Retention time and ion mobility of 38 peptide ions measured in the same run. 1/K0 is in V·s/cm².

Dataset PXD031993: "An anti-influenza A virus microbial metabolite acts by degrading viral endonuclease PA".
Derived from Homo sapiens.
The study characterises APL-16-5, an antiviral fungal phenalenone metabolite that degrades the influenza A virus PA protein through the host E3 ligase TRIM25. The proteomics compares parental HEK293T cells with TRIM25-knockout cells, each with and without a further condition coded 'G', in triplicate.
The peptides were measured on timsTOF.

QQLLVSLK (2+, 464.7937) RT 40.5 min; 1/K0 = 0.857
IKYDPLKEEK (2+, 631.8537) RT 14.3 min; 1/K0 = 0.962
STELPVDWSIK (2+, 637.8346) RT 57.6 min; 1/K0 = 0.937
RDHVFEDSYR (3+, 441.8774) RT 11.2 min; 1/K0 = 0.797
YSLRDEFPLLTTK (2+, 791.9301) RT 61.5 min; 1/K0 = 1.080
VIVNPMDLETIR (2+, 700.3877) RT 63.2 min; 1/K0 = 0.989
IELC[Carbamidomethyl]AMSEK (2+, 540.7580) RT 29.0 min; 1/K0 = 0.890
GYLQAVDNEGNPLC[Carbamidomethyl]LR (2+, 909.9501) RT 56.6 min; 1/K0 = 1.121
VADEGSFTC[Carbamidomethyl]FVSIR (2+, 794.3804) RT 59.8 min; 1/K0 = 1.034
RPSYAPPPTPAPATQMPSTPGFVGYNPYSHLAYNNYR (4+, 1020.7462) RT 59.4 min; 1/K0 = 0.988
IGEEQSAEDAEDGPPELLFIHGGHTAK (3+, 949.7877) RT 50.5 min; 1/K0 = 1.169
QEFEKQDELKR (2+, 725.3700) RT 8.3 min; 1/K0 = 1.001
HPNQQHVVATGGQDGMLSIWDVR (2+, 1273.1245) RT 52.1 min; 1/K0 = 1.328
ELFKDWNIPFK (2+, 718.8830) RT 66.5 min; 1/K0 = 1.017
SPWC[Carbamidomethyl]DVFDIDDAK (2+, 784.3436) RT 67.2 min; 1/K0 = 1.064
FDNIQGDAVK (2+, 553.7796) RT 19.5 min; 1/K0 = 0.887
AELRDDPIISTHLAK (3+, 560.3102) RT 31.3 min; 1/K0 = 0.888
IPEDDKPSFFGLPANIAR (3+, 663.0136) RT 63.0 min; 1/K0 = 0.871
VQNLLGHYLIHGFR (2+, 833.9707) RT 53.8 min; 1/K0 = 1.157
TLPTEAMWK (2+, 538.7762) RT 43.0 min; 1/K0 = 0.842
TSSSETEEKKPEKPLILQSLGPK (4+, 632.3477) RT 31.0 min; 1/K0 = 0.947
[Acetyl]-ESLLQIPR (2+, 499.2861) RT 45.5 min; 1/K0 = 0.852
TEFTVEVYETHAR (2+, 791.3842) RT 35.6 min; 1/K0 = 1.088
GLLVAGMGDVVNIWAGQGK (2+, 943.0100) RT 82.4 min; 1/K0 = 1.160
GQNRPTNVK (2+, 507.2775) RT 4.5 min; 1/K0 = 0.847
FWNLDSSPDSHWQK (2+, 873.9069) RT 46.0 min; 1/K0 = 1.115
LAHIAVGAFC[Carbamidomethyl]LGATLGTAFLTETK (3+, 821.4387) RT 84.2 min; 1/K0 = 1.028
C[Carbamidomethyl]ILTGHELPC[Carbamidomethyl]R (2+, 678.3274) RT 26.6 min; 1/K0 = 1.000
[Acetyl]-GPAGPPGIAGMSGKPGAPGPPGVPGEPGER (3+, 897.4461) RT 49.6 min; 1/K0 = 0.980
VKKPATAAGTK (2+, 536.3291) RT 2.6 min; 1/K0 = 0.867
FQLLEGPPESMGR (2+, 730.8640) RT 54.6 min; 1/K0 = 0.999
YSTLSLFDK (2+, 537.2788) RT 50.7 min; 1/K0 = 0.874
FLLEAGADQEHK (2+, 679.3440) RT 28.1 min; 1/K0 = 1.034
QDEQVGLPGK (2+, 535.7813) RT 17.8 min; 1/K0 = 0.865
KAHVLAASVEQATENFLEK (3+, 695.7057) RT 51.8 min; 1/K0 = 0.914
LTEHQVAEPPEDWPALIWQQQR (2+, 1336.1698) RT 71.5 min; 1/K0 = 1.349
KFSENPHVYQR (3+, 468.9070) RT 9.2 min; 1/K0 = 0.813
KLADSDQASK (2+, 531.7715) RT 5.6 min; 1/K0 = 0.859